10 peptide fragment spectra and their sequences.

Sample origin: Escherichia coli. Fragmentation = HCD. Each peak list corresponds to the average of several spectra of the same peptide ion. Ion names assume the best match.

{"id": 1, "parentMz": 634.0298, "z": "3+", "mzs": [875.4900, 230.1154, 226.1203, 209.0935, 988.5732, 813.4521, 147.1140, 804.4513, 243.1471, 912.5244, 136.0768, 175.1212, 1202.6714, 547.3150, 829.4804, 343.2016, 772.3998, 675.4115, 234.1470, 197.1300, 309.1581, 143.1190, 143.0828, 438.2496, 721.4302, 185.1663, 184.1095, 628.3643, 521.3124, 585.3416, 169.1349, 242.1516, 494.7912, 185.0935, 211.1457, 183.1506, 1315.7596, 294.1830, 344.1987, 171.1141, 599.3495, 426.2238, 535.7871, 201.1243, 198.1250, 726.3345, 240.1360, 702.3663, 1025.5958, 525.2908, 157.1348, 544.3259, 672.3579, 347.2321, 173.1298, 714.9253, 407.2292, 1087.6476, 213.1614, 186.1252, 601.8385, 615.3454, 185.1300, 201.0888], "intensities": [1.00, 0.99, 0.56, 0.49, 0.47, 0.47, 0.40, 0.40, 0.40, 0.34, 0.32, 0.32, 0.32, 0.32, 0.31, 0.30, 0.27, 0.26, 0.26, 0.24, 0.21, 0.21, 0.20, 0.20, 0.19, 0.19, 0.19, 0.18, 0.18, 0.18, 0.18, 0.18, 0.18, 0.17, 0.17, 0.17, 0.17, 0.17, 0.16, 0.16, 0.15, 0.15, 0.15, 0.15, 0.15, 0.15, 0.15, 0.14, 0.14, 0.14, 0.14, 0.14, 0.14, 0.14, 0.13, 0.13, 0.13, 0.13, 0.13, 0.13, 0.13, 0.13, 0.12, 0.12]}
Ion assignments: 147.11 y1 | 234.15 y2 | 347.23 y3 | 547.32 y5 | 675.41 y6 | 804.45 y7 | 875.49 y8 | 438.25 y8^2 | 988.57 y9 | 494.79 y9^2 | 1087.65 y10 | 544.33 y10^2 | 1202.67 y11 | 601.84 y11^2 | 1315.76 y12 | 714.93 y13^2 | 829.48 y15^2 | 243.15 b2 | 344.20 b3 | 585.34 b5 | 813.45 b7 | 407.23 b7^2 | 912.52 b8 | 226.12 b2-NH3 | 628.36 p-NH3^3 | 157.13 internal-IA-CO | 173.13 internal-LS-CO | 185.13 internal-IA | 185.17 internal-VI-CO | 201.09 internal-AE | 201.12 internal-LS | 213.16 internal-VI | 230.12 internal-TQ | 242.15 internal-QL | 343.20 internal-TQL
Top hit: NKTQLIDVIAEKAELSK
Match probability: 99%
Competing matches: n/a

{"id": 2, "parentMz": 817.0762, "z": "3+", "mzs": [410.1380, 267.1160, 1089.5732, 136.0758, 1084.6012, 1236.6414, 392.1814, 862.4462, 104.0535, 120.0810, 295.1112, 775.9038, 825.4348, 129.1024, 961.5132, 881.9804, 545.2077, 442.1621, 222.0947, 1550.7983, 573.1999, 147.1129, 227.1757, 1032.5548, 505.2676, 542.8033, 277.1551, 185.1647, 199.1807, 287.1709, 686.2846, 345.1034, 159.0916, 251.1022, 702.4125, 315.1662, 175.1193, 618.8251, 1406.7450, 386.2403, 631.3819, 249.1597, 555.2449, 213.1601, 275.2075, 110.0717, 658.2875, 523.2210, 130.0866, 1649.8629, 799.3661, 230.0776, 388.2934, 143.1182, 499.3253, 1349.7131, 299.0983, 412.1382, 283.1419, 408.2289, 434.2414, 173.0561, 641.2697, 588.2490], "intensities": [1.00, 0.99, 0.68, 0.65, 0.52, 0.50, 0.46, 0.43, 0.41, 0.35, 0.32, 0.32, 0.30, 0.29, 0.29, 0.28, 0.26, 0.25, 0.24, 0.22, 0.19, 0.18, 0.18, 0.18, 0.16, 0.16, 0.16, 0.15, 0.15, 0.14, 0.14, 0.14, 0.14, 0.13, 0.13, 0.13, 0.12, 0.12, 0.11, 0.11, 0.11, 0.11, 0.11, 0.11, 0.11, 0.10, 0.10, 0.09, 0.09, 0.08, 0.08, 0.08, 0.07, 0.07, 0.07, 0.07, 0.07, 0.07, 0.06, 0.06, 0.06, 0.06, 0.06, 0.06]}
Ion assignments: 147.11 y1 | 275.21 y2 | 388.29 y3 | 295.11 b2 | 410.14 b3 | 573.20 b4 | 686.28 b5 | 799.37 b6 | 129.10 y1-H2O | 130.09 y1-NH3 | 499.33 y4-H2O | 267.12 a2 | 545.21 a4 | 658.29 a5 | 315.17 internal-GSGL | 392.18 internal-DYI | 442.16 internal-YDY | 505.27 internal-DYII | 555.24 internal-YDYI | 104.05 immonium M | 120.08 immonium F | 136.08 immonium Y
Top hit: MYDYIIVGSGLFGAVC[+57.0215]AN[+0.9840]ELKK
Match probability: 90%
Competing matches: n/a

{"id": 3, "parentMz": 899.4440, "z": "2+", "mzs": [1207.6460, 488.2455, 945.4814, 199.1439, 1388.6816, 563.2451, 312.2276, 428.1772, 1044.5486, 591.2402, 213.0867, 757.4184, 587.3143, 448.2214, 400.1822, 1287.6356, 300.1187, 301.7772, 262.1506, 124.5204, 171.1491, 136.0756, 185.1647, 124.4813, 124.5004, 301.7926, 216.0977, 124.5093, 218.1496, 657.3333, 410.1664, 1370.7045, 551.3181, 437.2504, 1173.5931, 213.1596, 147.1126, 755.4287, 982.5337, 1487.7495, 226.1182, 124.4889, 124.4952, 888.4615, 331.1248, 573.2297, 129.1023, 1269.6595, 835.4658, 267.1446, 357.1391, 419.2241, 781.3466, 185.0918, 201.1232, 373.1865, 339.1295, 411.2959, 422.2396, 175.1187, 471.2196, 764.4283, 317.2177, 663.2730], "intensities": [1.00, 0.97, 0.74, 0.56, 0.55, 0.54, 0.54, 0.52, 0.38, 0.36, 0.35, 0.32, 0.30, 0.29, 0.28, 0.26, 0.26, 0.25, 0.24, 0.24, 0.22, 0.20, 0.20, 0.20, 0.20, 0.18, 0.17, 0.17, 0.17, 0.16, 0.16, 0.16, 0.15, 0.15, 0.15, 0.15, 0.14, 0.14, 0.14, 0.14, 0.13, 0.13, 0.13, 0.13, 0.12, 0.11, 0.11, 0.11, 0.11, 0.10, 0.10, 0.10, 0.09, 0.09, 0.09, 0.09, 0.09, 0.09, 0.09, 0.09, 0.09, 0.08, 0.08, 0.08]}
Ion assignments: 147.11 y1 | 218.15 y2 | 317.22 y3 | 551.32 y5 | 764.43 y7 | 835.47 y8 | 982.53 y9 | 1207.65 y11 | 1370.70 y12 | 213.09 b2 | 300.12 b3 | 357.14 b4 | 428.18 b5 | 591.24 b6 | 129.10 y1-H2O | 201.12 y2-NH3 | 339.13 b4-H2O | 410.17 b5-H2O | 573.23 b6-H2O | 185.09 a2 | 400.18 a5 | 563.25 a6 | 216.10 internal-SGA | 331.12 internal-DSGA | 373.19 internal-PQF | 448.22 internal-NVSF | 657.33 internal-PQFANV | 136.08 immonium Y
Top hit: PDSGAYPQFANVSFVAK
Match probability: 99%
Competing matches: n/a

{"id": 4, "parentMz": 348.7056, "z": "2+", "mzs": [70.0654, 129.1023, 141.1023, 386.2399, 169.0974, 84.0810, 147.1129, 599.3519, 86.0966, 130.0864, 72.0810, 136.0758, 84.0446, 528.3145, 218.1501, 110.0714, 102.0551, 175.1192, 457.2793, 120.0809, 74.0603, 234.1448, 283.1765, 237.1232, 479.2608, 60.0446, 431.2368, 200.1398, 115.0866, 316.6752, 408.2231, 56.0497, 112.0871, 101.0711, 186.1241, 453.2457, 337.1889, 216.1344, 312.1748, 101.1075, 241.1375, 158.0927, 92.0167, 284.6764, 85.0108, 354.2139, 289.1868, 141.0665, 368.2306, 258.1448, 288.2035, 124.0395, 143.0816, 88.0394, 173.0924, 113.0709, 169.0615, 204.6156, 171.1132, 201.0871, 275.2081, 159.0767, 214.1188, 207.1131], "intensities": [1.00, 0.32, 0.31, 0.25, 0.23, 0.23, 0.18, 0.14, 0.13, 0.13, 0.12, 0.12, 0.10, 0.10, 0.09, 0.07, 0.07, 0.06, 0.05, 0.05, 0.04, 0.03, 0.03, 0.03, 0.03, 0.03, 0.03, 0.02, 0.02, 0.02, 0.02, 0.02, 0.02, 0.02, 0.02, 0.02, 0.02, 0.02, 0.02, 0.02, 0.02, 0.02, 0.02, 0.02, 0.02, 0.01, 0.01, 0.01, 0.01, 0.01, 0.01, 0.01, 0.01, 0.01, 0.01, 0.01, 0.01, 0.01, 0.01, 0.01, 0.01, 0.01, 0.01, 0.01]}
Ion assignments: 147.11 y1 | 218.15 y2 | 289.19 y3 | 386.24 y4 | 457.28 y5 | 528.31 y6 | 599.35 y7 | 169.10 b2 | 408.22 b5 | 479.26 b6 | 129.10 y1-H2O | 130.09 y1-NH3 | 200.14 y2-H2O | 368.23 y4-H2O | 141.10 a2 | 115.09 internal-AA-CO | 143.08 internal-AA | 214.12 internal-AAA | 70.07 immonium P | 84.08 immonium K-NH3 | 101.11 immonium K
Top hit: PAAAPAAK
Match probability: 99%
Competing matches: n/a

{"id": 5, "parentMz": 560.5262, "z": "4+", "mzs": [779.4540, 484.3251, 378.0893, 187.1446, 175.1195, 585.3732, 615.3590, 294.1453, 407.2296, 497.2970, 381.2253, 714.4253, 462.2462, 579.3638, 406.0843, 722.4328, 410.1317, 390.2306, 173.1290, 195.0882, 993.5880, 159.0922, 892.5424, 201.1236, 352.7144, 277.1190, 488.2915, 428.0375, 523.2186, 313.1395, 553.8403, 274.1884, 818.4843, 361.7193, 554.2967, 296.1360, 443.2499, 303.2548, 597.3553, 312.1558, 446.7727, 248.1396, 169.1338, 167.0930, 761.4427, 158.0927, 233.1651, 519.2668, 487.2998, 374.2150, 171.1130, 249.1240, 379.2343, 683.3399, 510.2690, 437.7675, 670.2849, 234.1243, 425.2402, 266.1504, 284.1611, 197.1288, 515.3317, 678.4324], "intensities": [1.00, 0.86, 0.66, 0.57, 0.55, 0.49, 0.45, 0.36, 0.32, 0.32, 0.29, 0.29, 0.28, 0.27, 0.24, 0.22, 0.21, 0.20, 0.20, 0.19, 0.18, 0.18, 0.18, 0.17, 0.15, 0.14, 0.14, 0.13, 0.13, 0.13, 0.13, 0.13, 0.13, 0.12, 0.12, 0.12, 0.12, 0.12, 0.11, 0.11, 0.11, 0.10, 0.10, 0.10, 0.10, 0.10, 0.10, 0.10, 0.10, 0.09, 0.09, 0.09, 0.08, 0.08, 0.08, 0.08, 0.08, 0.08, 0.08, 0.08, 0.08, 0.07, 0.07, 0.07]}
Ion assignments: 175.12 y1 | 274.19 y2 | 484.33 y4 | 585.37 y5 | 722.43 y6 | 361.72 y6^2 | 779.45 y7 | 390.23 y7^2 | 892.54 y8 | 446.77 y8^2 | 993.59 y9 | 497.30 y9^2 | 553.84 y10^2 | 597.36 y11^2 | 158.09 y1-NH3 | 352.71 y6-H2O^2 | 761.44 y7-H2O | 381.23 y7-H2O^2 | 437.77 y8-H2O^2 | 488.29 y9-H2O^2 | 167.09 internal-GH-CO | 171.11 internal-IG | 173.13 internal-SL-CO | 195.09 internal-GH | 201.12 internal-SL | 249.12 internal-FE-CO | 277.12 internal-FE | 296.14 internal-GHT
Top hit: MS[+79.9663]KIFEDN[+0.9840]SLTIGHTPLVR
Match probability: 90%
Competing matches: MSKIFEDN[+0.9840]S[+79.9663]LTIGHTPLVR (5%)

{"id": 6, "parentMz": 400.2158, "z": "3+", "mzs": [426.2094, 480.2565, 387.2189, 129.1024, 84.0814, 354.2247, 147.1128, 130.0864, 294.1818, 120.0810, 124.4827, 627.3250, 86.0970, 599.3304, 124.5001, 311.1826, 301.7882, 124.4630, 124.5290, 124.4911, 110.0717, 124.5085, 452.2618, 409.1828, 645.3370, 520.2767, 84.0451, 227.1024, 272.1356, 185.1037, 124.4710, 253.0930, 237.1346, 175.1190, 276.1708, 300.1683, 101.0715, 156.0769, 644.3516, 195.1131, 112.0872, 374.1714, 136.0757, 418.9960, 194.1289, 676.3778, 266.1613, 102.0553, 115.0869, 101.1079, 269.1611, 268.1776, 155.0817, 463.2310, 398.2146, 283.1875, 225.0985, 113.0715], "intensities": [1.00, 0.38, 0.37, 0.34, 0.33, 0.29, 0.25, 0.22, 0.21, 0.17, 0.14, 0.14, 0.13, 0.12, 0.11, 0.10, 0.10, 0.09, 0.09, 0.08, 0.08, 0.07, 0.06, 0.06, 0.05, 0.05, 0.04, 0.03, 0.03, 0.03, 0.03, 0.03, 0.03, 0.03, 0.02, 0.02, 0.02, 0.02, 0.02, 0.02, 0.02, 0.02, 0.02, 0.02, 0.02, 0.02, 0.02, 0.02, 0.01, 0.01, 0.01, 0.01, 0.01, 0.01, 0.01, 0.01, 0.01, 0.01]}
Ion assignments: 147.11 y1 | 294.18 y2 | 520.28 y4 | 676.38 y5 | 387.22 y6^2 | 155.08 b2 | 311.18 b3 | 426.21 b4 | 129.10 y1-H2O | 130.09 y1-NH3 | 276.17 y2-H2O | 409.18 b4-NH3 | 283.19 a3 | 398.21 a4 | 227.10 internal-PE | 272.14 internal-RD | 374.17 internal-PEF | 480.26 internal-PRPE | 627.33 internal-PRPEF | 84.05 immonium E-H2O | 84.08 immonium K-NH3 | 101.11 immonium K | 102.06 immonium E | 112.09 immonium R-NH3 | 120.08 immonium F
Top hit: PGRDPRPEFK
Match probability: 99%
Competing matches: n/a

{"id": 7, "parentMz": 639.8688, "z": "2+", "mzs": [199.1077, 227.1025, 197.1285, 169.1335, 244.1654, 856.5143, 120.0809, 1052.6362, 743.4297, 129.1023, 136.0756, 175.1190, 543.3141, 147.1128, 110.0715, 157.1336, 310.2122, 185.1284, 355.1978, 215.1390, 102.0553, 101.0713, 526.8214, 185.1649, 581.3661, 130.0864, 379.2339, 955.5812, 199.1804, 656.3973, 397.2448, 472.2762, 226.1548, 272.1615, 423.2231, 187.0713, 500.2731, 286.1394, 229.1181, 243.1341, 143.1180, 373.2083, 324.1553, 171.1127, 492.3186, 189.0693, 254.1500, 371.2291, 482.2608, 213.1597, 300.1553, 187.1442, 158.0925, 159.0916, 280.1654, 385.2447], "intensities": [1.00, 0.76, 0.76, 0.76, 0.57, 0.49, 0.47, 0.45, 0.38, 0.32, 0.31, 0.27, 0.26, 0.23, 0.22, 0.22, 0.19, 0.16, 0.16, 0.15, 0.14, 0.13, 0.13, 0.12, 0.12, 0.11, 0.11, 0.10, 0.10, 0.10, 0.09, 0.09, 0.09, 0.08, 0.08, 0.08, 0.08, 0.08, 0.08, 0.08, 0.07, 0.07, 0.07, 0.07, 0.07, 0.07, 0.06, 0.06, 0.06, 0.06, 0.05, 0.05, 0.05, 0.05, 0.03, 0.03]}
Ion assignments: 147.11 y1 | 244.17 y2 | 373.21 y3 | 472.28 y4 | 543.31 y5 | 656.40 y6 | 743.43 y7 | 856.51 y8 | 955.58 y9 | 1052.64 y10 | 526.82 y10^2 | 227.10 b2 | 324.16 b3 | 423.22 b4 | 129.10 y1-H2O | 130.09 y1-NH3 | 226.15 y2-H2O | 355.20 y3-H2O | 199.11 a2 | 143.12 internal-AV-CO | 157.13 internal-IA-CO | 169.13 internal-PV-CO | 171.11 internal-AV | 185.13 internal-IA | 185.16 internal-VI-CO | 197.13 internal-PV | 213.16 internal-VI | 229.12 internal-VE | 254.15 internal-SIA-H2O | 272.16 internal-SIA | 300.16 internal-AVE | 310.21 internal-PVI | 371.23 internal-SIAV | 385.24 internal-ISIA | 397.24 internal-PVIS | 581.37 internal-PVISIA | 102.06 immonium E
Top hit: PEPVISIAVEPK
Match probability: 99%
Competing matches: n/a

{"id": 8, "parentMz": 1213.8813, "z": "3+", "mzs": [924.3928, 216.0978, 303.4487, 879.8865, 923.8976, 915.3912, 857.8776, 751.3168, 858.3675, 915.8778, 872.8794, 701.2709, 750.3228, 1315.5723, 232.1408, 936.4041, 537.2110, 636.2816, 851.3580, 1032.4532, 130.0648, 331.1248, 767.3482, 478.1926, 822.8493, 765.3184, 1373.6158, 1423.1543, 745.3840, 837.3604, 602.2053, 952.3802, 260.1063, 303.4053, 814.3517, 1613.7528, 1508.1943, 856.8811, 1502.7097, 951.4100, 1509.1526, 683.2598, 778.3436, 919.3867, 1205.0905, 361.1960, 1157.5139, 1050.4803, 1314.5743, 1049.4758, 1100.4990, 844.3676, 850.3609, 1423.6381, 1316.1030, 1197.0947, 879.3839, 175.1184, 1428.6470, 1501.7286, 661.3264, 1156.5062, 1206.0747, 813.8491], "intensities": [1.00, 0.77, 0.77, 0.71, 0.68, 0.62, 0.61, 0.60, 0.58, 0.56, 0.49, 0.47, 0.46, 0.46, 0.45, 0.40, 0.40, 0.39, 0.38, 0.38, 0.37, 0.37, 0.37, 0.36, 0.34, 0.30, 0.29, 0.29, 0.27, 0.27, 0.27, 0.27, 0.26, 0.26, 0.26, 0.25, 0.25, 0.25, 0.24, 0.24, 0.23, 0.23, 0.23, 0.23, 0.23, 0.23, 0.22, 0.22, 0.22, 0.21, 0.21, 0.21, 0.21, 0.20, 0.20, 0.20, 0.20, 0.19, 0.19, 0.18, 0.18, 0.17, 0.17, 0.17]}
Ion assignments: 175.12 y1 | 232.14 y2 | 952.38 y9 | 951.41 y18^2 | 1100.50 y21^2 | 1316.10 y25^2 | 1373.62 y26^2 | 1423.15 y27^2 | 1508.19 y29^2 | 216.10 b2 | 331.12 b3 | 478.19 b4 | 778.34 b7-NH3 | 1049.48 b10-NH3 | 1423.64 b13-NH3 | 1428.65 b27-H2O^2 | 1050.48 b10-NH3 13C
Top hit: NTDFFGLVDGLNFAVQYQGKN[+0.9840]GSVDGEGM[+15.9949]TNN[+0.9840]GR
Match probability: 85%
Competing matches: n/a

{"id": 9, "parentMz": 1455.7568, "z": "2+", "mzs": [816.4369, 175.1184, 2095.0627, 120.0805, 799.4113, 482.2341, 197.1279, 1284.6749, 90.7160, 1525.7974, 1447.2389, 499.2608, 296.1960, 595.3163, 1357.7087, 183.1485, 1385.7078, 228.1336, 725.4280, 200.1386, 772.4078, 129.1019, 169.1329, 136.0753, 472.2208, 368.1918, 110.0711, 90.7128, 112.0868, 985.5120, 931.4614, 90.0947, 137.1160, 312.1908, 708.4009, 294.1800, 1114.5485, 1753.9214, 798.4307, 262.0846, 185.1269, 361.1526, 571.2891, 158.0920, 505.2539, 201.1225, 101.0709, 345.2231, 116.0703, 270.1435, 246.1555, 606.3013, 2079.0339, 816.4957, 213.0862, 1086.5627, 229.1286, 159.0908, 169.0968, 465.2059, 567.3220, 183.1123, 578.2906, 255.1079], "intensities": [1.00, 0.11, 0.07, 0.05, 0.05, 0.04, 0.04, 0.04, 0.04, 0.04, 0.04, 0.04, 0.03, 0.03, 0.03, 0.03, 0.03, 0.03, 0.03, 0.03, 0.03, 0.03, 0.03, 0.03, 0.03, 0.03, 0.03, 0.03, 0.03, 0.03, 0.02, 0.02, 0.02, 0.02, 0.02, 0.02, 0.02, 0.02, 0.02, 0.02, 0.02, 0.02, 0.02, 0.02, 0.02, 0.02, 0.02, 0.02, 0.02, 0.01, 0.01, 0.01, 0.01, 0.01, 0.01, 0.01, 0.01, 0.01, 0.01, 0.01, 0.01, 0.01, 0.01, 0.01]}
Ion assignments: 505.25 y5 | 606.30 y6 | 816.44 y8 | 931.46 y9 | 1525.80 y15 | 1284.67 y24^2 | 228.13 b2 | 499.26 b4 | 725.43 b6 | 985.51 b8 | 1114.55 b9 | 1385.71 b12 | 2095.06 b19 | 798.43 y8-H2O | 799.41 y8-NH3 | 482.23 b4-NH3 | 595.32 b5-NH3 | 708.40 b6-NH3 | 200.14 a2 | 1086.56 a9 | 1357.71 a12 | 1447.24 p-NH3^2 | 169.13 internal-PV-CO | 197.13 internal-PV | 213.09 internal-DP | 294.18 internal-PLT-H2O | 296.20 internal-PVV | 312.19 internal-PLT | 112.09 immonium R-NH3
Top hit: NLDRLLMEETGIPVVVAEDPLTCVARG
Match probability: 90%
Competing matches: n/a

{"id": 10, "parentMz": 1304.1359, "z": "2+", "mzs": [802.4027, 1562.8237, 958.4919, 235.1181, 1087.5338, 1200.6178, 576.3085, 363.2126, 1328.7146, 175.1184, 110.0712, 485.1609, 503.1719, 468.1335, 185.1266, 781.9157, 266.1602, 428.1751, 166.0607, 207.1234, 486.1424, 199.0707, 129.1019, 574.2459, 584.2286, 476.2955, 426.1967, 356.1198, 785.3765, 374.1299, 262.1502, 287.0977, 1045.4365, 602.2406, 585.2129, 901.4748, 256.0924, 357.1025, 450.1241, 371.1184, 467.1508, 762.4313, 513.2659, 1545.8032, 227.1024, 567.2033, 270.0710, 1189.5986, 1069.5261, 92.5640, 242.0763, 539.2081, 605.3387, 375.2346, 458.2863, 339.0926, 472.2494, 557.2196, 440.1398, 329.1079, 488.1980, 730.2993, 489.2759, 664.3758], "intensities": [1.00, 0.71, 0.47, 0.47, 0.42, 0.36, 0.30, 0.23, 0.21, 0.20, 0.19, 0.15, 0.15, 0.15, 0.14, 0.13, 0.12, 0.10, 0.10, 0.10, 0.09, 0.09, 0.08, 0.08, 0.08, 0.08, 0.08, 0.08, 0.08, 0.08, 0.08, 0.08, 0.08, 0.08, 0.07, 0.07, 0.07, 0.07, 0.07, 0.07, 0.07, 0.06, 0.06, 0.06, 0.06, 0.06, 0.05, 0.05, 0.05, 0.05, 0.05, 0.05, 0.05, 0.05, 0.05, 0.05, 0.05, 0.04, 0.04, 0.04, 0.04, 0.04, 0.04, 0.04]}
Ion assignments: 175.12 y1 | 262.15 y2 | 375.23 y3 | 489.28 y4 | 576.31 y5 | 802.40 y7 | 901.47 y8 | 958.49 y9 | 1087.53 y10 | 1200.62 y11 | 1328.71 y12 | 1562.82 y14 | 781.92 y14^2 | 1189.60 y22^2 | 287.10 b3 | 374.13 b4 | 503.17 b5 | 602.24 b6 | 730.30 b7 | 1045.44 b10 | 472.25 y4-NH3 | 785.38 y7-NH3 | 1069.53 y10-H2O | 1545.80 y14-NH3 | 270.07 b3-NH3 | 356.12 b4-H2O | 357.10 b4-NH3 | 485.16 b5-H2O | 486.14 b5-NH3 | 584.23 b6-H2O | 585.21 b6-NH3 | 574.25 a6 | 207.12 internal-PH-CO | 227.10 internal-PE | 235.12 internal-PH | 266.16 internal-HK | 363.21 internal-PHK | 428.18 internal-PESN | 476.30 internal-PHKI | 605.34 internal-PHKIE | 110.07 immonium H
Top hit: NN[+0.9840]GSEVQSLDPHKIEGVPESNISR
Match probability: 90%
Competing matches: N[+0.9840]NGSEVQSLDPHKIEGVPESNISR (5%)